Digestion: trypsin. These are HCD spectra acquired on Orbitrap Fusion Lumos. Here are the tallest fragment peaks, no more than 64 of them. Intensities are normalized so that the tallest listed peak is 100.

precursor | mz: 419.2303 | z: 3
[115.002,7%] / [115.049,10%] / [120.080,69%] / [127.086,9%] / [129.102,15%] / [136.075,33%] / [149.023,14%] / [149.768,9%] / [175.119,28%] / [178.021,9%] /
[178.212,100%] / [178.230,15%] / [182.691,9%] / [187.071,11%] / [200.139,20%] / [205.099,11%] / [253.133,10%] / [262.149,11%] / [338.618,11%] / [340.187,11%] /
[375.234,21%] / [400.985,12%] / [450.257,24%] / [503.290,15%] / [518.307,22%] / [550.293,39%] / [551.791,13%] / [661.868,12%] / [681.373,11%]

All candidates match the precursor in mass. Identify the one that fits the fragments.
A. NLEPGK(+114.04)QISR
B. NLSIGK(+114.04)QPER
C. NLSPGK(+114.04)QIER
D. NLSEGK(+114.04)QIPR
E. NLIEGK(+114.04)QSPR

A, i.e. NLEPGK(+114.04)QISR. Ion types: b and y; matched: 5 for A, 1 for B, 1 for C, 1 for D and 1 for E.

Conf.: high, 99%
Assigned peaks: {"y1": 175.119, "a2": 200.139, "y2": 262.149, "internal-LEP": 340.187, "y3": 375.234, "y7++": 450.257, "y4": 503.290}